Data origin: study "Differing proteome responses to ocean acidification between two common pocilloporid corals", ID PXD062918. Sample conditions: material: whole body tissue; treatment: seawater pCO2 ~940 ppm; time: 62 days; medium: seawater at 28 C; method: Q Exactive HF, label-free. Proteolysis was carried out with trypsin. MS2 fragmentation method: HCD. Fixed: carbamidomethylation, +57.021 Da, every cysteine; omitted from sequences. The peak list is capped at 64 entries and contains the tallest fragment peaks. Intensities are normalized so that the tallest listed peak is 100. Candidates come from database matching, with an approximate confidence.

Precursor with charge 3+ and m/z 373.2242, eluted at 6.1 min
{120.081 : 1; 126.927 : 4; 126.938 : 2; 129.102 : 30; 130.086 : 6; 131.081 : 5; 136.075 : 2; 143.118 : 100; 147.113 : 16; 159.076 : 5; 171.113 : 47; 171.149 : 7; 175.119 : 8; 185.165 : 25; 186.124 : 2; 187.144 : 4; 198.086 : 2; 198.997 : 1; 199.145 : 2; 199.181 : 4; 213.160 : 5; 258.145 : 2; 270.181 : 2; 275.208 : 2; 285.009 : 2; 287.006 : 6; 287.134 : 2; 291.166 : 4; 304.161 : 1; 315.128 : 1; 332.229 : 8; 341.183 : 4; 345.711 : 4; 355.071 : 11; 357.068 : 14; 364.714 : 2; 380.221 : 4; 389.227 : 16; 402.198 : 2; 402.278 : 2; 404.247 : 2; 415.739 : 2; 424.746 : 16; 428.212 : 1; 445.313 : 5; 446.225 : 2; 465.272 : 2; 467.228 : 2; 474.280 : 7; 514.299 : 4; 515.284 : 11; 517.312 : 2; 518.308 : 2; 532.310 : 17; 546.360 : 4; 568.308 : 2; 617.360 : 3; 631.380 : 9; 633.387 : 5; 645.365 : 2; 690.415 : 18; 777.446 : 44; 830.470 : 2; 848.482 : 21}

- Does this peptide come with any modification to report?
  No modifications to list.

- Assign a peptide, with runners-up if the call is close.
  {"AVVASGSTLGKK": "99%"}

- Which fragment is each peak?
  143.118 (a2), 171.113 (b2), 777.446 (y8), 129.102 (y1-H2O), 848.482 (y9), 690.415 (y7), 389.227 (y8^2+), 424.746 (y9^2+), 147.113 (y1), 332.229 (y3), 474.280 (y10^2+), 171.149 (int(VV-CO)), 130.086 (y1-NH3), 445.313 (y4), 131.081 (int(AS-CO)), 159.076 (int(AS)), 633.387 (y6), 546.360 (y5), 380.221 (y8-H2O^2+), 345.711 (y7^2+), 186.124 (int(GK)), 415.739 (y9-H2O^2+), 199.145 (int(VV)), 830.470 (y9-H2O), 275.208 (y2), 465.272 (y10-H2O^2+), 270.181 (b3), 258.145 (int(VAS))

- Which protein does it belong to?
  Adenylate kinase (ak2, A0A2B4RS52), residues 76 to 87.

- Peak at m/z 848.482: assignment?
  The ion at m/z 848.482 is y9, corresponding to the last 9 residues (ASGSTLGKK), charge 1+.

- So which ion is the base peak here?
  m/z 143.118 = a2; the first 2 residues (AV), charge 1+, minus CO.

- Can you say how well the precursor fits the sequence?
  From the calculated m/z, 373.2240, an error of +0.4 ppm follows.